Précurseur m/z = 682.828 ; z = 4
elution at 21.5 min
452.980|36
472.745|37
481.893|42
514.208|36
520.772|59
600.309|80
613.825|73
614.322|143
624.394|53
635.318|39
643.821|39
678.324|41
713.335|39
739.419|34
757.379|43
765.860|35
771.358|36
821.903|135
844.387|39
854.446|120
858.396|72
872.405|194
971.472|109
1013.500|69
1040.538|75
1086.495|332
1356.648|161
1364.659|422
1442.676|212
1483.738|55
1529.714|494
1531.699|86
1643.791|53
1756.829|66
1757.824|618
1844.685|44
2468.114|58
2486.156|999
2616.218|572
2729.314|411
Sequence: LEEDRQSLDLSSEWWDDKLHAR
Probability: 99%
Protein match: Breast cancer metastasis-suppressor 1 (BRMS1, Q9HCU9); Location: 167-188; Species: Homo sapiens
Ion assignments: 520.772 y8^2+, 600.309 b10^2+, 624.394 y5, 643.821 b11^2+, 678.324 y10^2+, 713.335 y11-NH3^2+, 739.419 y6, 771.358 b6, 821.903 y13^2+, 854.446 y7, 858.396 b7, 872.405 y21^3+, 971.472 b8, 1040.538 y8, 1086.495 b9, 1356.648 b12-NH3, 1364.659 p^2+, 1442.676 y11, 1529.714 y12, 1757.824 y14, 2468.114 y20-H2O, 2486.156 y20

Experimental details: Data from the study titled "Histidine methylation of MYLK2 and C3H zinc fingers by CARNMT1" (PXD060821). Species listed for the study: Caenorhabditis elegans and Homo sapiens. Acetone-precipitated or gel-excised proteins, reduced/alkylated, trypsin or Lys-C digested, ZipTip C18 cleanup; nanoElute C18 Aurora column, 30 min gradient, timsTOF Pro DDA top 10. Digestion enzyme: trypsin. Source instrument: timsTOF Pro.